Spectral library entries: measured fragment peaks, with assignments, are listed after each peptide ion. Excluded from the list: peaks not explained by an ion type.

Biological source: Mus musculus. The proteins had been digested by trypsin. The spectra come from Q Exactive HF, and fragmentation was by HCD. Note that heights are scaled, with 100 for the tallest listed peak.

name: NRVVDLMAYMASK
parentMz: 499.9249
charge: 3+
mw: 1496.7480
peaks:
- [104.053, 57, "immonium M"]
- [129.103, 27, "y1-H2O"]
- [130.086, 15, "y1-NH3"]
- [136.076, 62, "immonium Y"]
- [147.113, 25, "y1"]
- [175.090, 3, "int(MA-CO)"]
- [203.085, 3, "int(MA)"]
- [207.113, 11, "int(AY-CO)"]
- [216.135, 3, "y2-H2O"]
- [234.145, 19, "y2"]
- [235.108, 9, "int(AY)"]
- [254.125, 4, "b2-NH3"]
- [267.116, 5, "int(YM-CO)"]
- [271.153, 4, "b2"]
- [287.171, 2, "y3-H2O"]
- [295.112, 4, "int(YM)"]
- [305.182, 21, "y3"]
- [366.148, 12, "int(MAY)"]
- [370.220, 5, "b3"]
- [436.222, 20, "y4"]
- [469.290, 2, "b4"]
- [584.316, 100, "b5"]
- [599.285, 27, "y5"]
- [670.323, 52, "y6"]
- [697.401, 73, "b6"]
- [800.445, 5, "a7"]
- [828.438, 16, "b7"]
- [899.470, 7, "b8"]
- [900.476, 8, "b8 iso1"]
Conf.: confident

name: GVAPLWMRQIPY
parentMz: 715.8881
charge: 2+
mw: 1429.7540
peaks:
- [101.071, 11, "immonium Q"]
- [129.102, 34, "a2"]
- [136.076, 34, "immonium Y"]
- [157.097, 24, "b2"]
- [159.091, 8, "immonium W"]
- [228.134, 11, "b3"]
- [279.134, 100, "y2"]
- [325.187, 11, "b4"]
- [807.424, 12, "y6"]
- [993.499, 21, "y7"]
- [1039.550, 18, "b9"]
- [1106.585, 8, "y8"]
- [1124.643, 34, "a10"]
- [1152.636, 33, "b10"]
- [1203.635, 25, "y9"]
Conf.: confident

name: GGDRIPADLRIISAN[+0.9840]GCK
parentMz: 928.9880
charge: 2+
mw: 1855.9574
peaks:
- [129.103, 2, "y1-H2O"]
- [147.113, 2, "y1"]
- [307.144, 2, "y3"]
- [386.178, 6, "b4"]
- [422.172, 2, "y4"]
- [471.268, 2, "a5"]
- [482.237, 2, "b5-NH3"]
- [499.264, 3, "b5"]
- [553.309, 2, "int(PADLR)"]
- [580.244, 2, "y6"]
- [639.364, 2, "b12++"]
- [718.405, 6, "b14++"]
- [766.910, 1, "b15-H2O++"]
- [775.918, 100, "b15++"]
- [782.379, 58, "b8"]
- [805.444, 2, "y15-H2O++"]
- [806.413, 2, "y8"]
- [814.453, 12, "y15++"]
- [855.928, 4, "b17++"]
- [919.982, 39, "precursor-H2O++"]
- [920.480, 49, "precursor-NH3++"]
- [1057.579, 4, "y10-H2O"]
- [1075.594, 38, "y10"]
- [1340.691, 1, "y13-H2O"]
- [1341.688, 2, "y13-NH3"]
- [1358.718, 4, "y13"]
Conf.: confident

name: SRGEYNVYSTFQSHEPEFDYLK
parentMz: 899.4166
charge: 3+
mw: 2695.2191
peaks:
- [110.072, 41, "immonium H"]
- [120.081, 46, "immonium F"]
- [129.103, 46, "y1-H2O"]
- [130.086, 39, "y1-NH3"]
- [136.076, 100, "immonium Y"]
- [147.113, 79, "y1"]
- [260.197, 22, "y2"]
- [423.263, 27, "y3"]
- [688.313, 48, "y11-NH3++"]
- [707.315, 18, "b6"]
- [806.375, 35, "b7"]
- [819.882, 29, "b14-H2O++"]
- [893.403, 100, "b15++"]
- [911.456, 86, "y7"]
- [969.444, 27, "b8"]
- [1006.442, 18, "b17++"]
- [1040.484, 18, "y8"]
- [1137.493, 67, "b19++"]
- [1157.504, 15, "b10"]
- [1177.553, 21, "y9"]
- [1219.035, 33, "b20++"]
- [1304.596, 19, "b11"]
Conf.: confident